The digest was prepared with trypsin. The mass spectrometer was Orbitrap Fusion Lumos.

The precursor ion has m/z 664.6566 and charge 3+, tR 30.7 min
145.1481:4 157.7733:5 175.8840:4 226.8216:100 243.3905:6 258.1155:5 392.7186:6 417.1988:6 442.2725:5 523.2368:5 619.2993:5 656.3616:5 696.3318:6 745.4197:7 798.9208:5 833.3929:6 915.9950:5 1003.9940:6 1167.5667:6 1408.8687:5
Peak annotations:
* 696.33 = y6
* 833.39 = y7
* 417.20 = y7(2+)
* 442.27 = b1
* 656.36 = b3
* 392.72 = b4(2+)
Assignment: [TMTpro]-HVDQVM[Oxidation]EHGEYATR (fairly high)
PTMs: a TMTpro tag on the N-terminus and oxidation on M6
Elemental formula: C78[13C]7H131N23[15N]2O28S
Precursor mass error: -0.6 ppm
Matched intensity: 17%
Bonds covered: 5 of 13
Measured neutral mass: 1990.948 Da
Order taken from the database: V2-D3, V5-E7, G9-R14